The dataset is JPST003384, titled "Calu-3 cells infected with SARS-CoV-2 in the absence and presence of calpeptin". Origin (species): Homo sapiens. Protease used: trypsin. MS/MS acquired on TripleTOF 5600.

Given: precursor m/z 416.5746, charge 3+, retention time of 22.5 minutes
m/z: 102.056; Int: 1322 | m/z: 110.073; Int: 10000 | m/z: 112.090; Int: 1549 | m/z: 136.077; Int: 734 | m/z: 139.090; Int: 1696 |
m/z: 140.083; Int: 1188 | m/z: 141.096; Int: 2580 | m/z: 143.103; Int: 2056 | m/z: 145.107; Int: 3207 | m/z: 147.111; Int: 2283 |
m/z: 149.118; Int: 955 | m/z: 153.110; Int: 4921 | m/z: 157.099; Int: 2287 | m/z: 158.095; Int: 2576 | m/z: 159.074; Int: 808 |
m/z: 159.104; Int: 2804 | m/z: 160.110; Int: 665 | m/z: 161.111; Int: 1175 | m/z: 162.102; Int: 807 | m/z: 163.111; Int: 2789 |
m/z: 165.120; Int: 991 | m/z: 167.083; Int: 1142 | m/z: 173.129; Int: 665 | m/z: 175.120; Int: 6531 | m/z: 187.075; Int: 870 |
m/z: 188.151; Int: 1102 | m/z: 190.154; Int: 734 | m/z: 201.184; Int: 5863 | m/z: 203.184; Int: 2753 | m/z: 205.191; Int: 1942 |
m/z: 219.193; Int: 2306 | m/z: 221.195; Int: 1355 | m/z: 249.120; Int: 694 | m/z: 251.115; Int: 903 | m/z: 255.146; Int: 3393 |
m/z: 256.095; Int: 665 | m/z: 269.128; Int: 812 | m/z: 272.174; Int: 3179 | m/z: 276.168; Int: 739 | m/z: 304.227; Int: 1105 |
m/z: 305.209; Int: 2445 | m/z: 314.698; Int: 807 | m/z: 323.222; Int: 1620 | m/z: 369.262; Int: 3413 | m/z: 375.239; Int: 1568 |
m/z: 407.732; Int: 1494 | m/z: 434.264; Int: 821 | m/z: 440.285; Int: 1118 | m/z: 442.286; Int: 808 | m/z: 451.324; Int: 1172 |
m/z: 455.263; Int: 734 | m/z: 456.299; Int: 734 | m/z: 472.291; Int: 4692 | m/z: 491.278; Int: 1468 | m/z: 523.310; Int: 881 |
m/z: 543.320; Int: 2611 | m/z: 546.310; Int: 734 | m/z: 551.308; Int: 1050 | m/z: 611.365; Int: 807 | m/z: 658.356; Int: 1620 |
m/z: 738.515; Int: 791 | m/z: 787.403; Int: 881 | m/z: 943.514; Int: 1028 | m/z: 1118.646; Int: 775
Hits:
#1 [+304.2054]-EGERPSLR | very likely, 90%
Modified residues: an iTRAQ 8-plex tag on the N-terminus; Precursor error: +6.7 ppm; Neutral mass: 1246.702 Da; Order not fixed by the main ion series: S6-L7
Annotated peaks:
* 175.12 = y1
* 375.24 = y3
* 472.29 = y4
* 314.70 = y5++
* 407.73 = y7++
* 491.28 = b2
* 158.10 = y1-NH3
* 455.26 = y4-NH3
* 611.37 = y5-NH3
* 102.06 = E immonium